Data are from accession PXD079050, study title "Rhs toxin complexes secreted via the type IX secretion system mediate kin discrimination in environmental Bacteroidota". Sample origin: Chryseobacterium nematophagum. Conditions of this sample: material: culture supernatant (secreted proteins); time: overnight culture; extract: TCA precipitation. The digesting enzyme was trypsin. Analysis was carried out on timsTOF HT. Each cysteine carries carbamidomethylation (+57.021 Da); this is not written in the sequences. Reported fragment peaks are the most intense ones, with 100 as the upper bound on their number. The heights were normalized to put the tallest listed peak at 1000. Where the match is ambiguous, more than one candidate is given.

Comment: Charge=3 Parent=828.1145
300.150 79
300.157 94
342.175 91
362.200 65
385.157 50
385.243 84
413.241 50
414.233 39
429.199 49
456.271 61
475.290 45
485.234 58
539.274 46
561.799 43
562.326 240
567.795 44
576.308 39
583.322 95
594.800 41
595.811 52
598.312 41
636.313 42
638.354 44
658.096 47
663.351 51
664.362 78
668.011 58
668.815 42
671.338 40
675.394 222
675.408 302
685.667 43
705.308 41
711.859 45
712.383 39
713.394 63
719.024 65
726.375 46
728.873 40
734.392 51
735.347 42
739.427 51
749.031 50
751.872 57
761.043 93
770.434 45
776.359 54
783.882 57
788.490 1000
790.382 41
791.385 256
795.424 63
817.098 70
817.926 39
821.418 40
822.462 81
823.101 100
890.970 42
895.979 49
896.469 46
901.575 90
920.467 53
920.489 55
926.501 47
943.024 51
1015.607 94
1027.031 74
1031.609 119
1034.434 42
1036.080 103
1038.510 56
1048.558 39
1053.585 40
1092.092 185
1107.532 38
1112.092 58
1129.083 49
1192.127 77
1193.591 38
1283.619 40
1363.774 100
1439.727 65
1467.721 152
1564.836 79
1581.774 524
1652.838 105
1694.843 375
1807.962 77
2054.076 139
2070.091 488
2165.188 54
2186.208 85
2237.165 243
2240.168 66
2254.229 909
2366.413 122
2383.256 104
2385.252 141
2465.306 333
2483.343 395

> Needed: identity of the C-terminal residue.
K = lysine.

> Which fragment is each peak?
300.157 (b3), 362.200 (y3), 385.243 (a4), 413.241 (b4), 475.290 (y4), 562.326 (y5), 594.800 (b12-H2O 2+), 675.408 (y6), 788.490 (y7), 791.385 (b15 2+), 901.575 (y8), 920.489 (b9), 1015.607 (y9), 1027.031 (y19-NH3 2+), 1048.558 (b10), 1092.092 (y20 2+), 1192.127 (y22 2+), 1363.774 (y12), 1439.727 (a14), 1467.721 (b14), 1581.774 (b15), 1694.843 (b16), 1807.962 (b17), 2070.091 (y19), 2165.188 (y20-H2O), 2237.165 (y21-NH3), 2254.229 (y21), 2383.256 (y22)

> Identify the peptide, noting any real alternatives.
VEAIGEAHIQASFNNIIISLTNK (confident, 99%)

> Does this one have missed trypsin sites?
The peptide contains none.

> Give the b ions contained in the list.
b3, b4, b9, b10, b14, b15, b16 and b17.

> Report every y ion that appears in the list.
y3, y4, y5, y6, y7, y8, y9, y12, y19, y20, y21 and y22.

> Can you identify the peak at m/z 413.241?
The ion b4 accounts for m/z 413.241: the first 4 residues (VEAI), charge 1+.